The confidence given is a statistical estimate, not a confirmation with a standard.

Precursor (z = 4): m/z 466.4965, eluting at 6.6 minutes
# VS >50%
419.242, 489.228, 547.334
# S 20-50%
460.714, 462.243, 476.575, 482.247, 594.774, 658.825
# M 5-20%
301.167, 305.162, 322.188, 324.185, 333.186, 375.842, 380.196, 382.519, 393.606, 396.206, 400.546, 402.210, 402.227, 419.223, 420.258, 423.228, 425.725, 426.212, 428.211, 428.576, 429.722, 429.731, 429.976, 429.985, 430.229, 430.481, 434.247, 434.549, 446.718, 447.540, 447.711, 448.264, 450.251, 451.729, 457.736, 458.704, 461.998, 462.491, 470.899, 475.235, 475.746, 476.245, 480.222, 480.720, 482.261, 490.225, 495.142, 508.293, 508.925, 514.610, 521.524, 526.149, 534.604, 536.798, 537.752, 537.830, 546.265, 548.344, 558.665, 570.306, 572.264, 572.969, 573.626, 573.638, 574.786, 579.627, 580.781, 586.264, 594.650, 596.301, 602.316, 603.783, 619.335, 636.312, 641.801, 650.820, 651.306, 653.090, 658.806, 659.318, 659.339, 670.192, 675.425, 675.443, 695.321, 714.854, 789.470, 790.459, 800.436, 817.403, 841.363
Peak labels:
489.228: b8 2+
419.242: y3
547.334: y4
594.774: b10 2+
658.825: b11 2+
460.714: b7 2+
462.243: parent-NH3 4+
482.247: b12 3+
537.752: b9 2+
462.491: parent-NH3 4+ iso1
675.425: y5
402.210: y3-NH3
789.470: y6
586.264: b10-NH3 2+
480.720: b8-NH3 2+
536.798: y9 2+
480.222: b8-H2O 2+
461.998: parent-H2O 4+
305.162: y2-NH3
322.188: y2
Best candidate: RGREEYEGPNKKPRF
Assignment confidence: confident, 99%
Mods: none
Chemical formula: C81H127N27O24
Calculated monoisotopic mass: 1861.9547 Da
Precursor mass error: +1.2 ppm
Intensity explained: 44%
Bonds covered: 8 of 14
From protein: Splicing factor, proline- and glutamine-rich (Sfpq, Q8VIJ6)
Position in protein: 685-699
Taxon: Mus musculus
Observed mass: 1861.957 Da
Residues whose order the peaks leave open: R1-Y6, R14-F15

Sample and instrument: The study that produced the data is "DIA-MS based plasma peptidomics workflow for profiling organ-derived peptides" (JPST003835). Origin (species): Mus musculus. The sample: material: liver; extract: endogenous peptide extract. The experiment did not involve protease digestion of the sample. For these measurements the instrument was timsTOF HT.